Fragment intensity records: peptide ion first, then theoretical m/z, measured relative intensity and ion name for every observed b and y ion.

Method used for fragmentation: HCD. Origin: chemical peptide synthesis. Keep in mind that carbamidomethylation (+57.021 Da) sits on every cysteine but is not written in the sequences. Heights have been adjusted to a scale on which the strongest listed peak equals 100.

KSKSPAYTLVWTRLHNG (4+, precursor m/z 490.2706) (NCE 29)
190.082 20 y2
216.134 19 b2
264.661 8 b5 2+
300.179 24 b6 2+
327.141 6 y3
381.711 11 b7 2+
432.235 9 b8 2+
442.230 34 y7 2+
453.910 8 y11 3+
491.764 70 y8 2+
509.940 13 y13 3+
538.311 8 b10 2+
548.307 62 y9 2+
596.326 9 y5
598.830 100 y10 2+
610.660 17 y16 3+
680.362 67 y11 2+
697.374 24 y6
715.881 14 y12 2+
762.414 12 b7
764.407 15 y13 2+
807.923 12 y14 2+
816.467 11 b14 2+
883.453 44 y7
982.522 16 y8
1095.606 6 y9

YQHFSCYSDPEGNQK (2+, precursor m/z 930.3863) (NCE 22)
292.129 5 b2
429.188 17 b3
446.236 6 y4
576.257 13 b4
663.289 5 b5
672.331 58 y6
784.825 100 y13 2+
787.358 5 y7
823.319 5 b6
848.855 2 y14 2+
857.334 6 b14 2+
874.390 5 y8
986.383 6 b7
1037.453 4 y9
1073.415 4 b8
1188.442 50 b9
1197.484 8 y10
1284.516 26 y11
1285.494 4 b10
1414.537 6 b11
1431.584 16 y12
1568.643 8 y13
1585.601 2 b13

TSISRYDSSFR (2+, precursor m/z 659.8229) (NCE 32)
175.119 42 y1
189.087 13 b2
302.171 1 b3
322.187 5 y2
389.203 1 b4
409.219 4 y3
465.725 1 y7 2+
496.251 100 y4
509.241 3 y8 2+
545.304 9 b5
565.783 5 y9 2+
609.299 5 y10 2+
611.278 11 y5
708.367 2 b6
774.342 24 y6
823.394 82 b7
910.427 6 b8
997.458 15 b9
1144.527 17 b10

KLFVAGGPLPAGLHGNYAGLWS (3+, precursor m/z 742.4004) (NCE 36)
106.050 10 y1
242.186 14 b2
292.129 97 y2
385.732 3 b8 2+
389.255 16 b3
488.323 23 b4
533.272 3 y5
559.275 4 y10 2+
559.360 29 b5
616.382 10 b6
673.403 32 b7
679.901 14 b14 2+
708.411 9 b15 2+
765.433 45 b16 2+
846.965 28 b17 2+
882.483 26 b18 2+
883.540 27 b9
910.994 100 b19 2+
967.536 43 b20 2+
1108.651 4 b12
1221.735 9 b13

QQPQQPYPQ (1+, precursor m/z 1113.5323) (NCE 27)
244.129 61 y2
257.124 10 b2
354.177 99 b3
407.193 6 y3
482.236 16 b4
504.245 56 y4
610.294 34 b5
632.304 17 y5
707.347 4 b6
760.362 2 y6
857.415 100 y7
870.410 22 b7
967.463 2 b8

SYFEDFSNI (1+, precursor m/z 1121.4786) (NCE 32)
251.103 100 b2
398.171 60 b3
527.214 25 b4
642.241 40 b5

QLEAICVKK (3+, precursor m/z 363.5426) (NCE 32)
147.113 41 y1
187.642 1 y3 2+
242.150 4 b2
267.657 16 y4 2+
275.208 58 y2
324.199 13 y5 2+
359.718 7 y6 2+
371.193 4 b3
374.276 26 y3
442.230 2 b4
471.758 2 b8 2+
534.307 100 y4
647.391 18 y5
718.428 10 y6
847.471 3 y7

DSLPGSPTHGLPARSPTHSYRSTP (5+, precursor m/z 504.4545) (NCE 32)
116.071 67 y1
203.066 32 b2
217.118 3 y2
316.150 3 b3
424.206 9 y7 2+
486.248 14 y13 3+
523.257 9 y9 2+
542.950 4 y15 3+
588.636 35 y16 3+
622.319 12 y17 3+
623.315 30 y5
654.670 35 y18 3+
680.342 8 y12 2+
683.680 19 y19 3+
702.687 44 y20 3+
710.347 20 y6
728.868 100 y13 2+
735.038 9 y21 3+
785.410 10 y14 2+
785.902 5 b16 2+
813.921 49 y15 2+
847.406 3 y7
882.450 9 y16 2+
932.974 4 y17 2+